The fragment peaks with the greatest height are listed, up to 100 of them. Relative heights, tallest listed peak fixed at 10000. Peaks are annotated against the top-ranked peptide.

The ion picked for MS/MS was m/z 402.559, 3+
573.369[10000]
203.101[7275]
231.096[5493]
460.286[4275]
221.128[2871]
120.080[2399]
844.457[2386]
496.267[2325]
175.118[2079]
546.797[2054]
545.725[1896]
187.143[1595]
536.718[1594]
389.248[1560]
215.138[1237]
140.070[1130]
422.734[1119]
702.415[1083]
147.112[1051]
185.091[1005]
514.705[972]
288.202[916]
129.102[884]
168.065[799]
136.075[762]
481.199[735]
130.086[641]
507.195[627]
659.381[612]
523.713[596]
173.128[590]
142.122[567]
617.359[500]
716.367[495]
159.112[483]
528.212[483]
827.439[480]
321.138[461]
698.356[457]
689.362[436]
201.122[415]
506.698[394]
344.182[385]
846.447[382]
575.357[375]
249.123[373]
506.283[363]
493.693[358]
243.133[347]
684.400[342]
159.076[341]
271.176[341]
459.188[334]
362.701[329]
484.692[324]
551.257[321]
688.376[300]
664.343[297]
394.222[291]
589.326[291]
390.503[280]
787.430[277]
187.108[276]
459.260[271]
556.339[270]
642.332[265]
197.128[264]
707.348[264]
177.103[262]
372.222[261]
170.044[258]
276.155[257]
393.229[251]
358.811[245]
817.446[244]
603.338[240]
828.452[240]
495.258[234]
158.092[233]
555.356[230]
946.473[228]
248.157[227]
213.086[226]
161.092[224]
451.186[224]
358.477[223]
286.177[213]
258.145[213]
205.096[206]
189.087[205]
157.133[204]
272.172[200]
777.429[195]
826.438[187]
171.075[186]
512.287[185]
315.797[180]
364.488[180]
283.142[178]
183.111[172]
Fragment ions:
ion	m/z
y1 +K	147.112
y2 +E	276.155
y5 +NRL	659.381
y6(2+) +Q	394.222
y7 +G	844.457
y7(2+)	422.734
y8(2+) +F	496.267
y9(2+) +T	546.797
b2 +IT	215.138
y1-H2O	129.102
y1-NH3	130.086
y2-H2O	258.145
y7-NH3	827.439
b2-H2O	197.128
a2	187.143
F immonium	120.080
Leading candidate: ITFGQNRLEK [0.99]
Mods: none; Chemical formula: C53H88N16O16; Theoretical neutral mass: 1204.6564 Da; Intensity explained: 21%; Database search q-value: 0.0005; Species: Caenorhabditis elegans; Neutral mass: 1204.655 Da; Order taken from the database: N6-L8

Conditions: Organism(s): Caenorhabditis elegans. Conditions of this sample: material: embryos; treatment: heat stress (26 °C); extract: GFP-Trap immunoprecipitation. Digestion of the proteins employed trypsin. Data were collected with HCD fragmentation on Orbitrap Exploris 480.